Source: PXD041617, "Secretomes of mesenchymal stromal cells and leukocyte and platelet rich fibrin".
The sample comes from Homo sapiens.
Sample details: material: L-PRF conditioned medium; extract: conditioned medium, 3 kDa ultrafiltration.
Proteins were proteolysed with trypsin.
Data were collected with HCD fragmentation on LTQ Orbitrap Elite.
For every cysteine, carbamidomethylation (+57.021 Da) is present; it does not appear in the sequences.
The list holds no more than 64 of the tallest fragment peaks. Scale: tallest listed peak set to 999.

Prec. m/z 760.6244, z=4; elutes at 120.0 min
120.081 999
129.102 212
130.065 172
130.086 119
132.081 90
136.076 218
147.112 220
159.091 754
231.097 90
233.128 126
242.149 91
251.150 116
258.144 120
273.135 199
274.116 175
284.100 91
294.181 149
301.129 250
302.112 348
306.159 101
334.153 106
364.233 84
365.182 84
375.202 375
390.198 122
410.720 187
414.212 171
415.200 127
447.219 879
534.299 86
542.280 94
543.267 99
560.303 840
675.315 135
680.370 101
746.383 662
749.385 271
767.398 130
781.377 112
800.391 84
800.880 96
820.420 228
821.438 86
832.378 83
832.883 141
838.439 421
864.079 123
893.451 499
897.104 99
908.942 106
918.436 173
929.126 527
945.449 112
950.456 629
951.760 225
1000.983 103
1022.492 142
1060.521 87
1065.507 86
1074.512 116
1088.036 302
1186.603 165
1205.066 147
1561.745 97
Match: NWIQYKEGFGHLSPTGTTEFWLGNEK [0.90]
Formula: C141H199N35O41; Precursor error: +4.0 ppm; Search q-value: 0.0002; Source protein: Fibrinogen gamma chain (FGG, P02679); Position in protein: 233-258; Species: Homo sapiens
Ions assigned: 120.081 -> imm. F | 447.219 -> y4 | 560.303 -> y5 | 159.091 -> imm. W | 746.383 -> y6 | 950.456 -> b17-NH3++ | 893.451 -> y7 | 301.129 -> b2 | 147.112 -> y1 | 136.076 -> imm. Y | 129.102 -> y1-H2O | 273.135 -> a2 | 414.212 -> b3 | 1022.492 -> y8 | 390.198 -> y3 | 258.144 -> y2-H2O | 130.086 -> y1-NH3 | 251.150 -> HL internal | 945.449 -> b7-NH3 | 908.942 -> y16++ | 334.153 -> FW internal | 1000.983 -> b18-NH3++ | 306.159 -> FW-CO internal | 284.100 -> b2-NH3 | 242.149 -> IQ internal | 231.097 -> TE internal | 1065.507 -> b19-NH3++ | 365.182 -> y6-NH3++